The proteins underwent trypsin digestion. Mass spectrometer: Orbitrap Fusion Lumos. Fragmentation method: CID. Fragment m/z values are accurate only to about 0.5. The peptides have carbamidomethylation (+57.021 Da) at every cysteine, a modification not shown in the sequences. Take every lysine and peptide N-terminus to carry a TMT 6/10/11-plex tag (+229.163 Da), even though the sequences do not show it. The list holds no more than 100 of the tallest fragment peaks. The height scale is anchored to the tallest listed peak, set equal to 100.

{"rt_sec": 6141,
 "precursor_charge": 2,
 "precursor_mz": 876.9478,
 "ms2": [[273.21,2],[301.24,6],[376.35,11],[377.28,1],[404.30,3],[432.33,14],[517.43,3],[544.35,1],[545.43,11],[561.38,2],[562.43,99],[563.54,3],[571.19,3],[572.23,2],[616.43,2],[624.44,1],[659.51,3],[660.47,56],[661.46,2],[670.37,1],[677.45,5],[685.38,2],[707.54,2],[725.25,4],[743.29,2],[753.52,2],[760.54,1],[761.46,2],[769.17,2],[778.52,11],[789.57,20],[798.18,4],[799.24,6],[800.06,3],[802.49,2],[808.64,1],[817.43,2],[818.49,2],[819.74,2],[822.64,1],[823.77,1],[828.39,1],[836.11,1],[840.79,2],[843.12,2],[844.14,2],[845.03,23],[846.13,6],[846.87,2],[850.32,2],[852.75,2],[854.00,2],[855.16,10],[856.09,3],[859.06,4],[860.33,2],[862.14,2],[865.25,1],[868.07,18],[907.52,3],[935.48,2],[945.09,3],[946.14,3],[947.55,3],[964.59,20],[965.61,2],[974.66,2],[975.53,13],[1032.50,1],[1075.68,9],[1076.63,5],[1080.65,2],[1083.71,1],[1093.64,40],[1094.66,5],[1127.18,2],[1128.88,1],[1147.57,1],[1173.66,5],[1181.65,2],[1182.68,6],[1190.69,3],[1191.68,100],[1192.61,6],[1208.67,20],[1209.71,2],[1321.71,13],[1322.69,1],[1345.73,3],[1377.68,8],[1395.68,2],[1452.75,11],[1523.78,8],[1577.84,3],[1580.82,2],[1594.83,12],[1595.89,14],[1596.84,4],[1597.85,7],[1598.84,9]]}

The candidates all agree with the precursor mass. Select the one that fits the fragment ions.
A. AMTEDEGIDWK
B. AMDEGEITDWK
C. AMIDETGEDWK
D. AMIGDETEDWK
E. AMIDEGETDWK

Best fit: E
For the b and y ions, the match counts are 11 for A, 14 for B, 18 for C, 16 for D and 20 for E.

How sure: high
Matched peaks:
ion	m/z
y1	376.35
y2	562.43
y3	677.45
y4	778.52
y5	907.52
y6	964.59
y7	1093.64
y8	1208.67
y9	1321.71
y10	1452.75
b1	301.24
b2	432.33
b3	545.43
b4	660.47
b5	789.57
b7	975.53
b9	1191.68
b10	1377.68
y3-H2O	659.51
y7-H2O	1075.68
y8-H2O	1190.69
b9-H2O	1173.66
a2	404.30
a3	517.43
a6	818.49
prec-H2O++	868.07
y1 M+1	377.28
y2 M+1	563.54
b4 M+1	661.46
y6 M+1	965.61
y7 M+1	1094.66
b9 M+1	1192.61
y8 M+1	1209.71
y9 M+1	1322.69